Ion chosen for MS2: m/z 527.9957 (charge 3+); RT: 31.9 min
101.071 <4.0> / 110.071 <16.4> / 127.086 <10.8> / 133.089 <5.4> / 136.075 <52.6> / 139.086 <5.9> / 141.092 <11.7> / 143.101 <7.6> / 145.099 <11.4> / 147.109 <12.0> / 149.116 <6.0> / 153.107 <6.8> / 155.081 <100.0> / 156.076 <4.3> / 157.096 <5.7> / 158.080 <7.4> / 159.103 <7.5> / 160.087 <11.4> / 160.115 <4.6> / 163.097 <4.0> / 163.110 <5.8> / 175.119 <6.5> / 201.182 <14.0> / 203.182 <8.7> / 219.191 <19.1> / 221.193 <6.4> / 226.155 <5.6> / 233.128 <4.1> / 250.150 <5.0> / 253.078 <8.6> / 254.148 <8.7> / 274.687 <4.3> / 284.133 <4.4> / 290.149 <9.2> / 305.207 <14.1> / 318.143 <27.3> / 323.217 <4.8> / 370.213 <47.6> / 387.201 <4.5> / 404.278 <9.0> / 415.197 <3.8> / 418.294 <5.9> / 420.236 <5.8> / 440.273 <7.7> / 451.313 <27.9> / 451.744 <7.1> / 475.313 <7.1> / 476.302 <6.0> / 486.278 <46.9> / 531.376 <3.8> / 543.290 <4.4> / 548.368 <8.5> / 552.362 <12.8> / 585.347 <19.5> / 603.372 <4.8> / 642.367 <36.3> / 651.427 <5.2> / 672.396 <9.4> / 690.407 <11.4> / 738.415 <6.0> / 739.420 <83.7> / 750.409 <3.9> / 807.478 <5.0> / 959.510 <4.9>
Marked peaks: 451.313 = y1, 552.362 = y2, 651.427 = y3, 404.278 = b1, 475.313 = b2, 603.372 = b4, 690.407 = b5, 672.396 = b5-H2O, 101.071 = imm Q
First choice: (itraq8)-VAAGSIQVTK(itraq8) (good)
Mods: an iTRAQ 8-plex tag on the N-terminus and an iTRAQ 8-plex tag on K10
Mass error: -3.7 ppm
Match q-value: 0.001
Source protein: VWFA domain-containing protein (C7M84_015310, A0A423SR26)
Residues: 748-757
Species: Penaeus vannamei
Neutral mass: 1580.965 Da
Order not fixed by the main ion series: A3-G4, I6-Q7

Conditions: The origin of the sample is Penaeus vannamei. Sample conditions: material: hepatopancreas; treatment: white spot syndrome virus infection; time: 12 h post infection. Enzyme: trypsin. The mass spectrometer used for acquisition was Q Exactive HF.